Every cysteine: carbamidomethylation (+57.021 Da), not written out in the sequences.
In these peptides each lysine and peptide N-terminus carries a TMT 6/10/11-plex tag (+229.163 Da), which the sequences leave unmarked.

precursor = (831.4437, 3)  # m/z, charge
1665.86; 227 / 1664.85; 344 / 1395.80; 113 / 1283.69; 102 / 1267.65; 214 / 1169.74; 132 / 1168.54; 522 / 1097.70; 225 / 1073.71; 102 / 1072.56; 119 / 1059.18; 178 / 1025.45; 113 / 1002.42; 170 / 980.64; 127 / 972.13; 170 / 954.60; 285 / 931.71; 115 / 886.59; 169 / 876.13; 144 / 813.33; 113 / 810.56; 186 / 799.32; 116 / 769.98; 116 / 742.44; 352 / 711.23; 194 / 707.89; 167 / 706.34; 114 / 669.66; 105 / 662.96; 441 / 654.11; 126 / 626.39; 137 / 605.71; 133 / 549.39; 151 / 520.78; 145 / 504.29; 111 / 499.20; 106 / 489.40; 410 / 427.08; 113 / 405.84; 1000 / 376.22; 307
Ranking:
1) VDINAPDVDVQGPDW[Oxidation]HLK, fairly high
Modifications: oxidation on W15 | Theoretical neutral mass: 2491.3113 Da | Mass error: -0.8 ppm | Intensity explained: 60% | Bonds covered: 10 of 17 | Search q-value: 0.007 | Protein match: Neuroblast differentiation-associated protein AHNAK (AHNAK, Q09666) | Protein's organism: Homo sapiens | Residues the ladder does not order: V1-A5, P6-D7, V8-D9, P13-D14
What each peak is:
1665.86; 227 "b14 isotope" / 1664.85; 344 "b14" / 1395.80; 113 "b11" / 1283.69; 102 "?" / 1267.65; 214 "b10" / 1169.74; 132 "b9 isotope" / 1168.54; 522 "b9" / 1097.70; 225 "y7" / 1073.71; 102 "?" / 1072.56; 119 "?" / 1059.18; 178 "b17++" / 1025.45; 113 "?" / 1002.42; 170 "b16++" / 980.64; 127 "?" / 972.13; 170 "?" / 954.60; 285 "b7" / 931.71; 115 "?" / 886.59; 169 "?" / 876.13; 144 "y13++" / 813.33; 113 "?" / 810.56; 186 "y4-H2O" / 799.32; 116 "?" / 769.98; 116 "y11++" / 742.44; 352 "b5" / 711.23; 194 "?" / 707.89; 167 "?" / 706.34; 114 "?" / 669.66; 105 "?" / 662.96; 441 "y9++" / 654.11; 126 "y9-H2O++" / 626.39; 137 "y3" / 605.71; 133 "?" / 549.39; 151 "y7++" / 520.78; 145 "y6++" / 504.29; 111 "?" / 499.20; 106 "?" / 489.40; 410 "y2" / 427.08; 113 "?" / 405.84; 1000 "?" / 376.22; 307 "y1"

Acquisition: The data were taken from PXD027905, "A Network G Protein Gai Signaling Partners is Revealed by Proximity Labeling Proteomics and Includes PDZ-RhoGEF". Sample source (organism): Homo sapiens. The proteins were cleaved with trypsin. Tandem mass spectra were obtained on Orbitrap Fusion by means of CID fragmentation. Expect fragment mass errors of up to 0.5 m/z.